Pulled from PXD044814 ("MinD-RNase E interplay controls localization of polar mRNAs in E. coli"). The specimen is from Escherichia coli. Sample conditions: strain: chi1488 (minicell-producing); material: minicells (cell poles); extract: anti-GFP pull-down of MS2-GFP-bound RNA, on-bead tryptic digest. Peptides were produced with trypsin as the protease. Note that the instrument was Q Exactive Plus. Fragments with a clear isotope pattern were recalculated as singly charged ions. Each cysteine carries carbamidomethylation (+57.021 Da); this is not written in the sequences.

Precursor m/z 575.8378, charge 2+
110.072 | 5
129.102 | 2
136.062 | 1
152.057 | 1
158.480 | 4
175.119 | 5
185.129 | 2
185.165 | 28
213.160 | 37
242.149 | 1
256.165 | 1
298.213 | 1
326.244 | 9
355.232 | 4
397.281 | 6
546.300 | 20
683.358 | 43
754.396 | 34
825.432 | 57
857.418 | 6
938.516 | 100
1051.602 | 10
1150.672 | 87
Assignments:
| m/z | ion |
|---|---|
| 110.072 | imm H |
| 175.119 | y1 |
| 185.129 | int(IA) |
| 185.165 | a2 |
| 213.160 | b2 |
| 256.165 | int(IAA) |
| 298.213 | int(IIA) |
| 326.244 | b3 |
| 397.281 | b4 |
| 546.300 | y5 |
| 683.358 | y6 |
| 754.396 | y7 |
| 825.432 | y8 |
| 938.516 | y9 |
| 1051.602 | y10 |
| 1150.672 | p |
Match: VIIAAHGNSLR (99%)
Monoisotopic mass: 1149.6618 Da; Error: -0.7 ppm; Bond coverage: 7 of 10; Taxon: Escherichia coli; Order not shown by the fragments: G7-L10